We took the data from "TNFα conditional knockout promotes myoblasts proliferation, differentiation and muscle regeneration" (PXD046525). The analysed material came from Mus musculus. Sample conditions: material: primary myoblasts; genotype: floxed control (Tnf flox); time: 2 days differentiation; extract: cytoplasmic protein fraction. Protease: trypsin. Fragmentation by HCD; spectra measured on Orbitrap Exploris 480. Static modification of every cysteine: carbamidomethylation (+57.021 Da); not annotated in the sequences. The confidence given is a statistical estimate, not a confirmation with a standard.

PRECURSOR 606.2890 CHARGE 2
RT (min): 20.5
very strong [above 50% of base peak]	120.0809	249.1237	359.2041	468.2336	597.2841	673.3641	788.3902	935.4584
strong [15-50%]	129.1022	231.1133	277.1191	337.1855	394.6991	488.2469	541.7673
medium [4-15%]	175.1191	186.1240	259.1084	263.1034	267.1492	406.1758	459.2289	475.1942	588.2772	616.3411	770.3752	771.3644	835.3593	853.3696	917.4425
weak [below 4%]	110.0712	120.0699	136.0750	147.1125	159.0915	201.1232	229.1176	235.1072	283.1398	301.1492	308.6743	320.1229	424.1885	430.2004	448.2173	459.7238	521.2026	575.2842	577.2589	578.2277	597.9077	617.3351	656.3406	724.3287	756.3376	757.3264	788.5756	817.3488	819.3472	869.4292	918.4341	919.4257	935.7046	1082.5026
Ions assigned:
* 120.0809 = imm(F)
* 175.1191 = y1
* 186.1240 = GK internal
* 235.1072 = FN(+0.98)-28 internal
* 249.1237 = a2
* 259.1084 = b2-18
* 263.1034 = FN(+0.98) internal
* 277.1191 = b2
* 301.1492 = N(+0.98)GK internal
* 308.6743 = y5(2+)
* 320.1229 = FN(+0.98)G internal
* 337.1855 = y6(2+)
* 359.2041 = y3
* 394.6991 = y7(2+)
* 406.1758 = b3-18
* 424.1885 = b3
* 448.2173 = FN(+0.98)GK internal
* 459.2289 = y8-18(2+)
* 459.7238 = y8-17(2+)
* 468.2336 = y8(2+)
* 488.2469 = y4
* 521.2026 = b4-18
* 541.7673 = y9(2+)
* 578.2277 = b5-18
* 597.2841 = precursor-18(2+)
* 616.3411 = y5
* 656.3406 = y6-17
* 673.3641 = y6
* 724.3287 = b6
* 770.3752 = y7-18
* 771.3644 = y7-17
* 788.3902 = y7
* 835.3593 = b7-18
* 853.3696 = b7
* 917.4425 = y8-18
* 918.4341 = y8-17
* 935.4584 = y8
Likeliest peptide: EFFN(+0.98)GKEPSR [very strong, 99%]
Calculated mass: 1210.5619 Da; Precursor mass error: +1.3 ppm; Explained intensity: 88%; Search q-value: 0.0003; Organism: Mus musculus; Order not shown by the fragments: P8-S9